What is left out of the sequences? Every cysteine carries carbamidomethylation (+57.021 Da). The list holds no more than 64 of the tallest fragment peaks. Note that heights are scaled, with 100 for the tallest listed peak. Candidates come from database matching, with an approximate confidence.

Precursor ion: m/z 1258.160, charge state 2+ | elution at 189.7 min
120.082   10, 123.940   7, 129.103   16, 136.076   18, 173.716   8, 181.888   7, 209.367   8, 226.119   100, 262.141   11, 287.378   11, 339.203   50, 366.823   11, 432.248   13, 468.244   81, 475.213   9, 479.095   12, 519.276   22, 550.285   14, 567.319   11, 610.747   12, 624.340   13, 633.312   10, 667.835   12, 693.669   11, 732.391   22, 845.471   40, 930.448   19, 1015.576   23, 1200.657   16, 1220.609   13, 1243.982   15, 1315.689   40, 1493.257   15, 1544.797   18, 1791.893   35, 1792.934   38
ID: GVPQIEVTFDIDANGILNVSAVDK at M+1 - good
Theoretical neutral mass: 2513.3013 Da; Protein's organism: Homo sapiens; Neutral mass: 2514.305 Da (M+1 peak); Order not fixed by the main ion series: G1-E6, T8-I11, A13-N14, G15-I16, N18-V19, A21-V22, D23-K24
Matched peaks:
120.082,Imm-F
129.103,a2
262.141,y2
339.203,int(PQI)
432.248,y4
468.244,int(PQIE)
519.276,y5
624.340,b6
732.391,y7
845.471,y8
1015.576,y10
1200.657,y12
1315.689,y13
1791.893,y17

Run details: Source organism: Homo sapiens. The sample: strain: HEK293; material: cells; dose: 25 µg peptide. The peptides come from proteins digested with trypsin. The method of fragmentation was HCD.